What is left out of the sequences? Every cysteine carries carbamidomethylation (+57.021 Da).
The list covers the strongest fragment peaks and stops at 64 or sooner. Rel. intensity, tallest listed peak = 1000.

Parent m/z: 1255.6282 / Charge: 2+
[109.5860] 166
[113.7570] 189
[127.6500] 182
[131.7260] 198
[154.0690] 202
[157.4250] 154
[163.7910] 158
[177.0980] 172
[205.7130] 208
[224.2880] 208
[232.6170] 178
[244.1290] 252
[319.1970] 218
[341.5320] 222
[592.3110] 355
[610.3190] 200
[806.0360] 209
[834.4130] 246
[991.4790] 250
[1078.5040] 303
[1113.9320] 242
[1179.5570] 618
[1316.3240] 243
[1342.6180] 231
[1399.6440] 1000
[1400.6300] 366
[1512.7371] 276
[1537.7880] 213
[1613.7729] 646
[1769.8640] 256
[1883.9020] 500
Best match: SVGLGNVNGVTLGYTSGTGQGNASATK
Est. probability: 90%
Modified residues: none; Intensity explained: 54%; Backbone bonds with an ion: 11 of 26; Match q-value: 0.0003; Stretches of unproven order: S1-G3, L4-V7, G9-V10, G17-S24, A25-K27
Peak annotations:
  1399.6440 y15
  1613.7729 y17
  1179.5570 y13
  1883.9020 y20
  1078.5040 y12
  1512.7371 y16
  1769.8640 y19
  244.1290 b3
  991.4790 y11
  1342.6180 y14
  319.1970 y3
  610.3190 b7-NH3

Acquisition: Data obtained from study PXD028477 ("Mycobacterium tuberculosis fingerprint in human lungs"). The study covers Homo sapiens and Mycobacterium tuberculosis H37Rv. Digest: trypsin. MS used: Q Exactive HF-X.